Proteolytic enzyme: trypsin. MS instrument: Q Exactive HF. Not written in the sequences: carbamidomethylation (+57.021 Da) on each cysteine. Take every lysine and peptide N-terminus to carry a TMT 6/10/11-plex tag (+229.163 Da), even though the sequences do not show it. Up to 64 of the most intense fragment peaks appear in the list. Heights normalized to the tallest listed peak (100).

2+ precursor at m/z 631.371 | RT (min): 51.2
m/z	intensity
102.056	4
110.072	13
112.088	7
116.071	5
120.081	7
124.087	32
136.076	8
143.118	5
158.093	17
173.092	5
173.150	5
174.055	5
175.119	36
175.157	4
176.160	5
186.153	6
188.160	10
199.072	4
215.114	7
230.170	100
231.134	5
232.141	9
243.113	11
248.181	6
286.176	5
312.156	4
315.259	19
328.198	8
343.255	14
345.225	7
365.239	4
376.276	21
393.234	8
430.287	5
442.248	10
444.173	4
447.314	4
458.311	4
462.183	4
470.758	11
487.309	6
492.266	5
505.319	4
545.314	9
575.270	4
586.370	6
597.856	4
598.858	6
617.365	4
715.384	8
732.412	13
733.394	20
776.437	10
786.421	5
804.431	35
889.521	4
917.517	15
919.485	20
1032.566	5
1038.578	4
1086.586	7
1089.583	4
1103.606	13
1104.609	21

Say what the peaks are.
112.088 (immonium R-17), 158.093 (y1-17), 175.119 (y1), 215.114 (y2-17), 230.170 (tag ion), 232.141 (y2), 286.176 (TAL internal), 315.259 (a1), 328.198 (y3-17), 343.255 (b1), 345.225 (y3), 430.287 (b2), 458.311 (y4), 715.384 (b5-18), 733.394 (b5), 776.437 (a6), 786.421 (b6-18), 804.431 (b6), 889.521 (a7), 917.517 (b7), 919.485 (y9)

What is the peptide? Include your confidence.
LSSDTALLGR
Estimated confidence: 0.99
Competing matches: none in contention

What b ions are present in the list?
b1, b2, b5, b6 and b7.

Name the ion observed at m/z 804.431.
The peak at m/z 804.431 comes from b6, that is, the first 6 residues (LSSDTA), charge 1+.

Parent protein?
ATP-binding cassette sub-family B member 10, mitochondrial (Abcb10, Q9JI39), residues 240 to 249.

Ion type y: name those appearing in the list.
y1, y2, y3, y4 and y9.